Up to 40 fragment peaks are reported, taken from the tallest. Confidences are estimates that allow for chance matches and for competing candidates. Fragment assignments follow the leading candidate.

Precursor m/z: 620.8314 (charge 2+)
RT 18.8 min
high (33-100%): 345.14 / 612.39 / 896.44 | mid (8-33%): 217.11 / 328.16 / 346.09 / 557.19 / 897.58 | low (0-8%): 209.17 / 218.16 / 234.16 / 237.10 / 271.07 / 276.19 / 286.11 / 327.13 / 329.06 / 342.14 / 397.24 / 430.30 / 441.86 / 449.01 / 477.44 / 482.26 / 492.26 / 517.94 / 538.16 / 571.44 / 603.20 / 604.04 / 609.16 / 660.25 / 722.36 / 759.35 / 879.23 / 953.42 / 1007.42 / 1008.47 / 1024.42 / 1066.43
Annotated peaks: 217.11: b2, 276.19: y2, 327.13: b3-H2O, 328.16: b3-NH3, 345.14: b3, 430.30: a4, 482.26: y4-H2O, 896.44: y8, 897.58: y8 isotope, 1007.42: y9-NH3, 1008.47: y9-NH3 isotope
Rank 1: DTKLGPEE[Dehydrated]ITR
How sure: 0.30
Alternatives: DTKLGPE[Dehydrated]EITR - 0.30; DTKLGPEEIT[Dehydrated]R - 0.25; anything else - 0.15
From protein: DNA-directed RNA polymerase subunit beta (rpoB, P37870); Organism: Bacillus subtilis; Neutral mass: 1239.648 Da

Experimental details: Derived from Bacillus subtilis subsp. subtilis NCIB 3610 = ATCC 6051 = DSM 10. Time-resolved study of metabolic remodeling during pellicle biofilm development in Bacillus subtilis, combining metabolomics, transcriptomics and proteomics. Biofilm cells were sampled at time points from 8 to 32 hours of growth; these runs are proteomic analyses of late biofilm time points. Sample conditions: strain: NCIB 3610; material: pellicle biofilm cells; time: 28 h. Proteolysis was carried out with trypsin. Fragmentation used: HCD. Expect fragment mass errors of up to 0.5 m/z.